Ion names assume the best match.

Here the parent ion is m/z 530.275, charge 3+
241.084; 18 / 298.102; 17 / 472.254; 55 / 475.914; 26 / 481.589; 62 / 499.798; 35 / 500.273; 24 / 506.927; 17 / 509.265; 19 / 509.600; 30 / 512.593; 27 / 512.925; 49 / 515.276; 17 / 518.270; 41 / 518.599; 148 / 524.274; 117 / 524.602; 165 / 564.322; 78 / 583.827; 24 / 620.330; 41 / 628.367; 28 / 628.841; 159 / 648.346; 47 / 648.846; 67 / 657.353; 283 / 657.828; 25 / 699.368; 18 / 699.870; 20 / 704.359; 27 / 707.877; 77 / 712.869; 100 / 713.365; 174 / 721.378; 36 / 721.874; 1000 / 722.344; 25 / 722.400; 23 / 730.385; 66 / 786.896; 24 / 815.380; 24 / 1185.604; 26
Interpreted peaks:
ion	m/z
b4	500.273
b5	628.367
b8²⁺	499.798
b9²⁺	564.322
b10²⁺	628.841
b11²⁺	657.353
b12²⁺	721.874
y11-NH3²⁺	657.828
y12-NH3²⁺	722.344
b10-NH3²⁺	620.330
b11-H2O²⁺	648.346
b12-H2O²⁺	712.869
b12-NH3²⁺	713.365
precursor-H2O³⁺	524.274
precursor-NH3³⁺	524.602
b11-H2O²⁺ isotope	648.846
Interpretation: KEIEKKLEEEGEQ (confident, 99%)
Modified residues: none; Bonds covered: 7 of 12; Protein match: Sterol carrier protein 2 (Scp2, P32020); Residues: 438-450; Taxon: Mus musculus; Neutral mass: 1587.803 Da; Order taken from the database: K1-E4, K6-E8

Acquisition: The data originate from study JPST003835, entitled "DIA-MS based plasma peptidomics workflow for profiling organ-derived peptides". The sample under study is from Mus musculus. Experimental condition: material: liver; extract: endogenous peptide extract. Data were acquired on peptides that had not been treated with a protease. Spectra from timsTOF HT.